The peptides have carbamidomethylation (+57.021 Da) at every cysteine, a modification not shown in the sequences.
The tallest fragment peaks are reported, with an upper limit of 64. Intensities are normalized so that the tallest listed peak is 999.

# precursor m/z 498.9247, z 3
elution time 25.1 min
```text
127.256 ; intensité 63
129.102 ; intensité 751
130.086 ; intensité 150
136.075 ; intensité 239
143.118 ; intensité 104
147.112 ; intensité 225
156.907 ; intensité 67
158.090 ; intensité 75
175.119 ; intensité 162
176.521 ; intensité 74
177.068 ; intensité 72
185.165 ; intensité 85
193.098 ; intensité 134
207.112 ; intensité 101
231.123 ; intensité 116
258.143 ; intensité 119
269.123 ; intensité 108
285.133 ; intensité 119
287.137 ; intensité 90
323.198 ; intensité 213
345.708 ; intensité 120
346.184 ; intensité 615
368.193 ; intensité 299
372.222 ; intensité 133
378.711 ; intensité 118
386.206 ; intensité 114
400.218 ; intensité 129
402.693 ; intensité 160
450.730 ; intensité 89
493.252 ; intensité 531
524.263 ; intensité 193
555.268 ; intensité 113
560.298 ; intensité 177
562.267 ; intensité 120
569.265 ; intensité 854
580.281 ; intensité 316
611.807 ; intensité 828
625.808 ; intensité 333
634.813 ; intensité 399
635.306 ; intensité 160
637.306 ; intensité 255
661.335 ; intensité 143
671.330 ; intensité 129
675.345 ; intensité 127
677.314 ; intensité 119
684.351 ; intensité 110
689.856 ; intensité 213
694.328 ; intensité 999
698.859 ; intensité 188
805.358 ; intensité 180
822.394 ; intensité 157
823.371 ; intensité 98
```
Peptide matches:
  FKHFIQGGSFGNR (0.98)
PTMs: none | Share of listed intensity explained: 30% | Bonds covered: 7 of 12 | Observed mass: 1493.752 Da | Order taken from the database: F1-F4, I5-Q6, G11-N12
What each peak is: y(1)-NH3 (158.09), y(1) (175.12), y(3) (346.18), y(8)-H2O 2+ (402.69), y(4) (493.25), b(4) (560.30), y(5) (580.28), y(6) (637.31), y(7) (694.33), y(8)-NH3 (805.36)

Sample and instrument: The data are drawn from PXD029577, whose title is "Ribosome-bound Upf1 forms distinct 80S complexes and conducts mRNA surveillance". Sampled organism(s): Saccharomyces cerevisiae. Recorded for this sample: method: Orbitrap Fusion Lumos, C-terminal FLAG tag dataset. Proteins were digested with trypsin.